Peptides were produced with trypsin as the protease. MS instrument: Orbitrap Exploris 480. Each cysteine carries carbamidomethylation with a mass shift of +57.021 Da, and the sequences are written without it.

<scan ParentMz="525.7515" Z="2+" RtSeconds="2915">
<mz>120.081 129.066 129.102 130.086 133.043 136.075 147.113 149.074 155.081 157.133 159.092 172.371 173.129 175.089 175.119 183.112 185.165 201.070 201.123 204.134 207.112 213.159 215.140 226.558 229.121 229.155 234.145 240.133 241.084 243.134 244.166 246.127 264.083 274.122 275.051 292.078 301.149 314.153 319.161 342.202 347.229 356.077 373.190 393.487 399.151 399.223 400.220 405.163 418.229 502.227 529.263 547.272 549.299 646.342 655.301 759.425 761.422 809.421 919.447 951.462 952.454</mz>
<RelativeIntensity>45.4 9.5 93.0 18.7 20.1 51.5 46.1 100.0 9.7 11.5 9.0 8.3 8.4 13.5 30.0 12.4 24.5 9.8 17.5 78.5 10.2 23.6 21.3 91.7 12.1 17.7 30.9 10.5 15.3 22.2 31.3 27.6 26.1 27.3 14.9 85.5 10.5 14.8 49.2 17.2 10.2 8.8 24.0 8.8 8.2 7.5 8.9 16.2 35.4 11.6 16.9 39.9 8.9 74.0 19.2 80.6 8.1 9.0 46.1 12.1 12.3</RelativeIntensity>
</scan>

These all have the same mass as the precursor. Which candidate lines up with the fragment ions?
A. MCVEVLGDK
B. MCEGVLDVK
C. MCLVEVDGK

C.

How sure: confident
Annotation: {"147.113": "y_1", "204.134": "y_2", "319.161": "y_3", "418.229": "y_4", "547.272": "y_5", "646.342": "y_6", "759.425": "y_7", "919.447": "y_8", "292.078": "b_2", "405.163": "b_3", "129.102": "y_1-H2O", "130.086": "y_1-NH3", "301.149": "y_3-H2O", "400.220": "y_4-H2O", "529.263": "y_5-H2O", "264.083": "a_2", "342.202": "int. LVE", "373.190": "int. CLV", "133.043": "Imm-C(cam)"}